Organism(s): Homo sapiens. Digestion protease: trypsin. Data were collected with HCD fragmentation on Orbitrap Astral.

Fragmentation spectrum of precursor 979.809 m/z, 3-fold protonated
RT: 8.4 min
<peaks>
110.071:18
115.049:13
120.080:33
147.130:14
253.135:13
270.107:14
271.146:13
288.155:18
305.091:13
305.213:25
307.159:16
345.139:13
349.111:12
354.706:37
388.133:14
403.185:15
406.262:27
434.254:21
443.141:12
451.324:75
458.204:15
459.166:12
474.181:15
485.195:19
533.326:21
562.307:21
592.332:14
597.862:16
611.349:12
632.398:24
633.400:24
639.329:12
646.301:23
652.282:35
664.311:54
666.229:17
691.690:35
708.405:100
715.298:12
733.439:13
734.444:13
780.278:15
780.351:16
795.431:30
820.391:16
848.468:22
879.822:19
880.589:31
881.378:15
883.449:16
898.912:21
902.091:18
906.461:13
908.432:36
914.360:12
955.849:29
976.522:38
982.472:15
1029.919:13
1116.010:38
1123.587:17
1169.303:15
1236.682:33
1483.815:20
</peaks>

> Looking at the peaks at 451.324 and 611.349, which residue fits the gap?
The gap amounts to 160.025; the matching residue is cysteine (C) with carbamidomethylation at residue mass 160.031.

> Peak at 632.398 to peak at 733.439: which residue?
The spacing of 101.041 matches threonine (T), whose residue mass is 101.048.

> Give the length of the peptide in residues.
20 residues long.

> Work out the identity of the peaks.
451.324 is y1; 611.349 is y2; 708.405 is y3; 354.706 is y3++; 795.431 is y4; 434.254 is b1; 533.326 is b2; 632.398 is b3; 733.439 is b4; 848.468 is b5; 976.522 is b6; 1123.587 is b7; 1236.682 is b8; 906.461 is y5-H2O; 898.912 is y13-H2O++; 406.262 is a1; 305.091 is internal C[+57.0215]SG; 345.139 is internal TDQ; 474.181 is internal TQED; 120.080 is immonium F; 305.213 is whole tag

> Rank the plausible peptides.
[+304.2071]-EVVTDQFLC[+57.0215]SGTQEDESPC[+57.0215]K[+304.2071] [0.99]